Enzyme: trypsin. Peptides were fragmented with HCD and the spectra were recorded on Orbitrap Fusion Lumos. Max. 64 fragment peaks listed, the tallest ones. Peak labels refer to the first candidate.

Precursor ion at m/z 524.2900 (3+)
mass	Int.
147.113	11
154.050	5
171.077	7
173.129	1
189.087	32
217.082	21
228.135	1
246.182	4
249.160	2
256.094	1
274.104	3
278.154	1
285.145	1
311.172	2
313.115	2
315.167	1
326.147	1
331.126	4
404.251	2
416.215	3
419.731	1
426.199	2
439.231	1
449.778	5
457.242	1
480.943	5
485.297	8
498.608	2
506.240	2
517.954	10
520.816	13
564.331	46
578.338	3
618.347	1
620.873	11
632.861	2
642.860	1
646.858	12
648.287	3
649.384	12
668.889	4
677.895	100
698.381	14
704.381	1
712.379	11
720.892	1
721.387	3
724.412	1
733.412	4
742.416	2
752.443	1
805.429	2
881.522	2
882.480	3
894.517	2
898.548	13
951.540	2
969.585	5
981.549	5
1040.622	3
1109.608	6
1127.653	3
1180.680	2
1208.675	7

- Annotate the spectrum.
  [(147.113, "y1 +K"), (246.182, "y2 +V"), (404.251, "y4 +SA"), (898.548, "y9"), (449.778, "y9++"), (969.585, "y10 +A"), (485.297, "y10++"), (1040.622, "y11 +A"), (520.816, "y11++"), (1127.653, "y12 +S"), (564.331, "y12++"), (620.873, "y13++ +L"), (649.384, "y14++ +G"), (677.895, "y15++ +G"), (742.416, "y16++ +E"), (217.082, "b2 +SE"), (274.104, "b3 +G"), (331.126, "b4 +G"), (881.522, "y9-NH3"), (668.889, "y15-H2O++"), (733.412, "y16-H2O++"), (256.094, "b3-H2O"), (313.115, "b4-H2O"), (426.199, "b5-H2O"), (189.087, "a2"), (228.135, "internal-GGL"), (311.172, "internal-AAPA"), (315.167, "internal-GGLS")]

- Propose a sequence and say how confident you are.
  SEGGLSAAPARAVSAVK
ID confidence: near certain

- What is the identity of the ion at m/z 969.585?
  m/z 969.585 corresponds to y10, i.e. the last 10 residues (APARAVSAVK), charge 1+.

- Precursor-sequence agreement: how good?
  +0.4 ppm, based on a calculated m/z of 524.2898.

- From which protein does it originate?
  AP-3 complex subunit sigma-2 (AP3S2, P59780, Homo sapiens), residues 150 to 166 (not unique: other genes encoding it, 2).

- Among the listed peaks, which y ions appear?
  y1, y2, y4, y9, y10, y11, y12, y13, y14, y15 and y16.